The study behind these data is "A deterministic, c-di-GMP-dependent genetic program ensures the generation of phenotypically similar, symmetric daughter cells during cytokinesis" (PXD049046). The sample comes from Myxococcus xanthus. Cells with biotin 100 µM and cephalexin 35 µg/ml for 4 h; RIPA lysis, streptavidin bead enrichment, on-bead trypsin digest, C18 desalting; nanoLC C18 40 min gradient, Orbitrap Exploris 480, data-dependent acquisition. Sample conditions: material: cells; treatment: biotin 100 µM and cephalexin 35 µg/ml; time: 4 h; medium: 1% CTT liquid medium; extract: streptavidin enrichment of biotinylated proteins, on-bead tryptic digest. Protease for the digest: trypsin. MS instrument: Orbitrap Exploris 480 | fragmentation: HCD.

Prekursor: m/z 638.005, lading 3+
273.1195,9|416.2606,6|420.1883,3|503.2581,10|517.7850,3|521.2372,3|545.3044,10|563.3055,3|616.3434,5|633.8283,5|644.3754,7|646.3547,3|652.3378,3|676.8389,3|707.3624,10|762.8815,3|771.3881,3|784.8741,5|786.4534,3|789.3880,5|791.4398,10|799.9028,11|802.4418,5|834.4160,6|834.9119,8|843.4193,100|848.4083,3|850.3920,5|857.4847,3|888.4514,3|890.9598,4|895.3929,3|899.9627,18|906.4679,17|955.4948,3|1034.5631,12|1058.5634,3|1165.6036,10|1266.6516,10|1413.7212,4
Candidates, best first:
* LLSGQFTMKDFVEQIR: near certain
Modifications: none | Calculated monoisotopic mass: 1910.9924 Da | Share of listed intensity explained: 81% | Cleavages seen: 13 of 15 | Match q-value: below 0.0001 | Taxon: Myxococcus xanthus | Order not shown by the fragments: Q14-R16
Fragment annotation: 273.1195 -> int SGQ, 416.2606 -> y3+, 420.1883 -> int SGQF, 517.7850 -> y8++, 545.3044 -> y4+, 633.8283 -> y10++, 644.3754 -> y5+, 646.3547 -> b6+, 707.3624 -> y11++, 762.8815 -> y12-NH3++, 771.3881 -> y12++, 791.4398 -> y6+, 799.9028 -> y13++, 834.4160 -> y14-H2O++, 834.9119 -> y14-NH3++, 843.4193 -> y14++, 888.4514 -> y7-H2O+, 890.9598 -> y15-H2O++, 899.9627 -> y15++, 906.4679 -> y7+, 1034.5631 -> y8+, 1165.6036 -> y9+, 1266.6516 -> y10+, 1413.7212 -> y11+